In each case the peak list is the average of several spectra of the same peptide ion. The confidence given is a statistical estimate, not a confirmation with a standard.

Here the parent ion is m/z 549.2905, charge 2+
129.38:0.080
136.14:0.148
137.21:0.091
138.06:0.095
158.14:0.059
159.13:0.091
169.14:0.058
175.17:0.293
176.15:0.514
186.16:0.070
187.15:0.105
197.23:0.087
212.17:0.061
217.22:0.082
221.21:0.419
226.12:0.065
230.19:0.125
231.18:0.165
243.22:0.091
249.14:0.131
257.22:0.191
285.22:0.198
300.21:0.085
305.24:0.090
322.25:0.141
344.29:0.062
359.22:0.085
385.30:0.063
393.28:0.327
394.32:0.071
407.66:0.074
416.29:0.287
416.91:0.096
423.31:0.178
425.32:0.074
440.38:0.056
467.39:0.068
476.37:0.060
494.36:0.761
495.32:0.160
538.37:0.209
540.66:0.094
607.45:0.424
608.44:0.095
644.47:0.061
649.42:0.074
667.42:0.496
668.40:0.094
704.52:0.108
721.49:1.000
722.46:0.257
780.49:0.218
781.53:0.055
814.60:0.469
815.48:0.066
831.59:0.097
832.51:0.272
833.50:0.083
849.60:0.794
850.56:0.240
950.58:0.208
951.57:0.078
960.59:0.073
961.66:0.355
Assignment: FTQNLTAFR [99%]
Elemental formula: C50H76N14O14
Order taken from the database: none
Identified fragments: 175.17 -> y(1), 322.25 -> y(2), 393.28 -> y(3), 494.36 -> y(4), 607.45 -> y(5), 721.49 -> y(6), 849.60 -> y(7), 425.32 -> y(7)^2, 950.58 -> y(8), 249.14 -> b(2), 158.14 -> y(1)-NH3, 305.24 -> y(2)-NH3, 476.37 -> y(4)-H2O, 832.51 -> y(7)-NH3, 231.18 -> b(2)-H2O, 359.22 -> b(3)-H2O, 221.21 -> a(2), 394.32 -> y(3)+i, 495.32 -> y(4)+i, 608.44 -> y(5)+i, 722.46 -> y(6)+i, 833.50 -> y(7)-NH3+i, 850.56 -> y(7)+i, 951.57 -> y(8)+i

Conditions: Organism of origin: Zea mays. Peptides were fragmented with HCD. Fragment masses are of low resolution, good to about 0.5 m/z.